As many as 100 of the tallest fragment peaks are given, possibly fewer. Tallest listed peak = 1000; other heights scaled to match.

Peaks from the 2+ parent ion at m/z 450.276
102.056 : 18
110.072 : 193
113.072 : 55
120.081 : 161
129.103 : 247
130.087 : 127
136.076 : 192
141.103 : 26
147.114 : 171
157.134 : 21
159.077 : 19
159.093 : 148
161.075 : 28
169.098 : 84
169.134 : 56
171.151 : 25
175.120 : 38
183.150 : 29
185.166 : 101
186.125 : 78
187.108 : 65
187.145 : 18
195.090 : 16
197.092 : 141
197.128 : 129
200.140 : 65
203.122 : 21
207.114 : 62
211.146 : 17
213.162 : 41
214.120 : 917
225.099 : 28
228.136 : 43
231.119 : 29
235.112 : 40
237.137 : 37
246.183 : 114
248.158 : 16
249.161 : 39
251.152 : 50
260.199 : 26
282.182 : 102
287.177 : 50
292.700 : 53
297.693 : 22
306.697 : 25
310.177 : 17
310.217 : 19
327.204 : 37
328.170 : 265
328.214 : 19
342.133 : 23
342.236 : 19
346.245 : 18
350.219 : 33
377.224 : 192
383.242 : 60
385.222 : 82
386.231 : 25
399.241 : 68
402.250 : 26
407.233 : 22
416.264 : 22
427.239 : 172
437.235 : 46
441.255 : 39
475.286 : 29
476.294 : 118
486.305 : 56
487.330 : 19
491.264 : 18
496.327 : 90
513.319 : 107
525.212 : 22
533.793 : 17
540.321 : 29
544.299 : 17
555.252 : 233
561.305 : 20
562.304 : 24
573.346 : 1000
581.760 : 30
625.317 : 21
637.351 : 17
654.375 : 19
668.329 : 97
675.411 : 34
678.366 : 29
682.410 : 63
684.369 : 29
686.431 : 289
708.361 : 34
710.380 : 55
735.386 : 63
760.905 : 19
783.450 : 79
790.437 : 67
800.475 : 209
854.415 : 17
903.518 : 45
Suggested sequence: VNIPVMVK, probability 99%
Calculated mass: 898.5310 Da
Matched intensity: 57%
Bonds covered: 7 of 7
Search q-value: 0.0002
Protein match: Dihydroorotate dehydrogenase B (NAD(+)), catalytic subunit (DEACI_1593, A0A8S0X4N5)
Location: 159-166
Precursor neutral mass: 898.537 Da
Stretches of unproven order: none
Interpreted peaks:
mz,ion
147.114,y1
246.183,y2
377.224,y3
476.294,y4
573.346,y5
287.177,y5++
686.431,y6
800.475,y7
214.120,b2
327.204,b3
129.103,y1-H2O
130.087,y1-NH3
783.450,y7-NH3
197.092,b2-NH3
310.177,b3-NH3
407.233,b4-NH3
186.125,a2
169.134,internal PV-CO
183.150,internal IP-CO
197.128,internal PV
200.140,internal NI-CO
203.122,internal VM-CO
211.146,internal IP
228.136,internal NI
231.119,internal VM
310.217,internal IPV
328.170,internal PVM
427.239,internal PVMV
441.255,internal IPVM
Another precursor seems to contribute: VLAYLDTVEKAK (3+, m/z 450.60): b2 213.162, y3 346.245, y6 675.411, y7 790.437, y8 903.518

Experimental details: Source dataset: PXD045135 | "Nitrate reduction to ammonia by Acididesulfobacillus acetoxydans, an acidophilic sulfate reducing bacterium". Sample species: Acididesulfobacillus acetoxydans. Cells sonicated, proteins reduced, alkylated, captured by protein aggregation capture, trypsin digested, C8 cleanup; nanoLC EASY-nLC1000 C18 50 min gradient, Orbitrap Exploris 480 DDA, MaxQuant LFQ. Conditions of this sample: strain: DSM 29876; material: cells; medium: anoxic basal medium with glycerol and yeast extract; time: mid-exponential phase; treatment: nitrate as electron acceptor (20 mM nitrate). Enzyme: trypsin. MS/MS on Orbitrap Exploris 480, fragmentation by HCD.